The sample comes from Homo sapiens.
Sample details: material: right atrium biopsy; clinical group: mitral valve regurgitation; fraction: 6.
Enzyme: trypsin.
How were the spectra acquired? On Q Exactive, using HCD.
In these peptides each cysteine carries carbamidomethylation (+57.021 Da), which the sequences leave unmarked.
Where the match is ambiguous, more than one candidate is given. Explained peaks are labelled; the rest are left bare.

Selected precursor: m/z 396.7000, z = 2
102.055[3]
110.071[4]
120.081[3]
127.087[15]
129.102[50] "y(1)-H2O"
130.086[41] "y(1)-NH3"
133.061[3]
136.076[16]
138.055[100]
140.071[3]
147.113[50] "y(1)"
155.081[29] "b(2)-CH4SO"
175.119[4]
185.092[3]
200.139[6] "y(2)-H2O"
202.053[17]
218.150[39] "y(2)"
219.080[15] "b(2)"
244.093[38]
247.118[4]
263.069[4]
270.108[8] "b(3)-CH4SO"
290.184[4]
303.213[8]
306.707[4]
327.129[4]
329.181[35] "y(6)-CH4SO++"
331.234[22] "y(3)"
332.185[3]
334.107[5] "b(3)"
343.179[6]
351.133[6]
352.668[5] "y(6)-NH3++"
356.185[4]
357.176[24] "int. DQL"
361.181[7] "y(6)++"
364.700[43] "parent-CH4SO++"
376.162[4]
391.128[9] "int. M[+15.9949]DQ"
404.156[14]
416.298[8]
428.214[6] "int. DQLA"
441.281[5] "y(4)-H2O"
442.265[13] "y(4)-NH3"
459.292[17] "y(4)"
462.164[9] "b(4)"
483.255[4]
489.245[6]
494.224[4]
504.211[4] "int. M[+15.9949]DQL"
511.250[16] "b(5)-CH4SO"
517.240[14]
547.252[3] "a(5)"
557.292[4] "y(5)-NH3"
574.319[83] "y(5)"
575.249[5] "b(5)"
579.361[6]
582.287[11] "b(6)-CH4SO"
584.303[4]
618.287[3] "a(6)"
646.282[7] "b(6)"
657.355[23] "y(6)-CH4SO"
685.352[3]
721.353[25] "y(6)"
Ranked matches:
1) AM[+15.9949]DQLAK, 99%
Molecular formula: C32H57N9O12S
Monoisotopic mass: 791.3847 Da
Mass error: +0.9 ppm
Share of listed intensity explained: 66%
Backbone bonds with an ion: 6 of 6
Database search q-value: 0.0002
Protein's organism: Homo sapiens
Order taken from the database: none